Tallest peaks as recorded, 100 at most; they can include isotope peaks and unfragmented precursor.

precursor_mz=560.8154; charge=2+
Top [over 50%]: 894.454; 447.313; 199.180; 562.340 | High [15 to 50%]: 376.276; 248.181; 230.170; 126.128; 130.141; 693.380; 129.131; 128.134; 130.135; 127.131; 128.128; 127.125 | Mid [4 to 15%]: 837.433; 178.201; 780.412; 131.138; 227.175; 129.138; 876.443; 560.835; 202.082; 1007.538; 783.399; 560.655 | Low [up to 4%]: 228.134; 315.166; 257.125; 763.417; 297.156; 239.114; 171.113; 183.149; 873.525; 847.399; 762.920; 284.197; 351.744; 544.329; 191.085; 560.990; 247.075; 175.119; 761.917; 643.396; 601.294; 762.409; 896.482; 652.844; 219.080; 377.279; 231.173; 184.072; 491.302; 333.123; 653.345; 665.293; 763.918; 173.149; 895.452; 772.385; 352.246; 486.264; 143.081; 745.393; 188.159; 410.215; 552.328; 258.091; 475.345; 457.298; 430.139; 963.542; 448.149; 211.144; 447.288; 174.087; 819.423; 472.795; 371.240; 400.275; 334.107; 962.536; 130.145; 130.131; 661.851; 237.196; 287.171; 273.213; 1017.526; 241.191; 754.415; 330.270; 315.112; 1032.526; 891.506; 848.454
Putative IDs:
1. IIGGSMDAK(tmt) | 99%
Chemical formula: C45[13C]4H86N11[15N]O15S
Intensity explained: 74%
Bonds covered: 7 of 8
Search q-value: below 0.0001
Source protein: Haptoglobin (Hp, Q61646)
Residues: 103-111
Species: Mus musculus
Order not fixed by the main ion series: M6-D7
Fragment annotation: 126.128 tag reporter, 127.125 tag reporter, 127.131 tag reporter, 128.128 tag reporter, 128.134 tag reporter, 129.131 tag reporter, 129.138 tag reporter, 130.131 tag reporter, 130.135 tag reporter, 130.141 tag reporter, 130.145 tag reporter, 131.138 tag reporter, 171.113 internal IG, 184.072 internal GGS-H2O, 191.085 internal SM-CO, 199.180 a2, 202.082 internal GGS, 219.080 internal SM, 227.175 b2, 228.134 internal IGG, 230.170 tag ion, 231.173 tag ion M+1, 247.075 internal MD, 284.197 b3, 315.166 internal IGGS, 333.123 internal GGSM, 334.107 internal SMD, 376.276 y1, 377.279 y1 M+1, 410.215 y6-H2O++, 447.313 y2, 544.329 y3-H2O, 693.380 y4, 762.409 y5-H2O, 780.412 y5, 819.423 y6-H2O, 837.433 y6, 876.443 y7-H2O, 894.454 y7, 895.452 y7 M+1, 1007.538 y8

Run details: Taxon: Mus musculus. Experimental condition: run type: fraction series; material: liver; genotype: Hlcs floxed; time: 24 h fasted; tmt mix: eGFP-injected control and iCre-injected Hlcs liver knockout; fraction: 13. Proteins were digested with trypsin. MS instrument: Orbitrap Fusion Lumos | fragmentation: HCD.